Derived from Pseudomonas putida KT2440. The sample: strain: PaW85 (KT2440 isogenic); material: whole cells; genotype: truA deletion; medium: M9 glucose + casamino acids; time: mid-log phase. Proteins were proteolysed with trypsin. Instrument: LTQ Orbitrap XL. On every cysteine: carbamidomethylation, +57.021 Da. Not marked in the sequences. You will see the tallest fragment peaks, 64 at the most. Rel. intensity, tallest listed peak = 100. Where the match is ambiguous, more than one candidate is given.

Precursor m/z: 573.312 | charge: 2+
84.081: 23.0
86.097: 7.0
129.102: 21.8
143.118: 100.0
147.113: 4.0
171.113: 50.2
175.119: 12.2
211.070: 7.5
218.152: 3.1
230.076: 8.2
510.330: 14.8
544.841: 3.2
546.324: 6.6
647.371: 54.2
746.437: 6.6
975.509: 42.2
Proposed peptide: AVDNVTTQVAK (very strong, 99%)
Elemental formula: C48H84N14O18
Monoisotopic mass: 1144.6088 Da
Explained intensity: 88%
Cleavages seen: 6 of 10
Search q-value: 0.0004
Protein: Glutamine transport ATP-binding protein GlnQ (glnQ, Q88D07)
Location: 20-30
Organism: Pseudomonas putida
Order not shown by the fragments: A1-V2, D3-N4, T7-V9
Identified fragments: 84.081: imm. K-NH3; 129.102: y1-H2O; 143.118: a2; 147.113: y1; 171.113: b2; 218.152: y2; 230.076: int. DN; 546.324: y5; 647.371: y6; 746.437: y7; 975.509: y9